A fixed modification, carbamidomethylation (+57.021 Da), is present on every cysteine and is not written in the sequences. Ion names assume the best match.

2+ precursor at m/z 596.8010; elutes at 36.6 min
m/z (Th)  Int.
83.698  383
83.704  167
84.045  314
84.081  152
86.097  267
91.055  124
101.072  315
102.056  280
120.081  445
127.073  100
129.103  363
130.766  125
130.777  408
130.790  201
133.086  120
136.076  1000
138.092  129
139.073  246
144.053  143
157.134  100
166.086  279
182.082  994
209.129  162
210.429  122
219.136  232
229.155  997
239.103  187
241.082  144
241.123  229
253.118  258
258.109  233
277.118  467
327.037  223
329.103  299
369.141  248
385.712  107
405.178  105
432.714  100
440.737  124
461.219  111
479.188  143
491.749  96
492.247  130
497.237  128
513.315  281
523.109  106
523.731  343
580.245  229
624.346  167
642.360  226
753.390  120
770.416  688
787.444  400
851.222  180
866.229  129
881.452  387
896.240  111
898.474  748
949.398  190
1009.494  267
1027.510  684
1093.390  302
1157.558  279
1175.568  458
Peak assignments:
- y(1), 166.086
- b(4), 513.315
- b(5), 642.360
- b(6), 770.416
- b(6)++, 385.712
- b(7), 898.474
- b(8), 1027.510
- y(2)-H2O, 277.118
- y(3)-H2O, 405.178
- b(5)-H2O, 624.346
- b(6)-NH3, 753.390
- b(7)-NH3, 881.452
- b(7)-H2O++, 440.737
- immonium E-H2O, 84.045
- immonium K-NH3, 84.081
- immonium L/I, 86.097
- immonium Q, 101.072
- immonium E, 102.056
- immonium F, 120.081
Match: RKLDEQQEF (98%)
Mods: none; Calculated monoisotopic mass: 1191.5884 Da; Error: -0.8 ppm; Share of listed intensity explained: 35%; Backbone bonds with an ion: 5 of 8; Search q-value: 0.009; Protein's organism: Homo sapiens; Measured neutral mass: 1191.587 Da; Order taken from the database: R1-D4

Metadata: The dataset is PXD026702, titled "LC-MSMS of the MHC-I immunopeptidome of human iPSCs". Biological source: Homo sapiens. Experimental condition: strain: Fibro-iPSC; material: cells; treatment: interferon gamma; dose: 40 ng/mL; time: 72 hours; extract: MHC class I immunoprecipitation (W6/32). No protease step here; the peptides were measured undigested. Mass spectrometer: Q Exactive HF.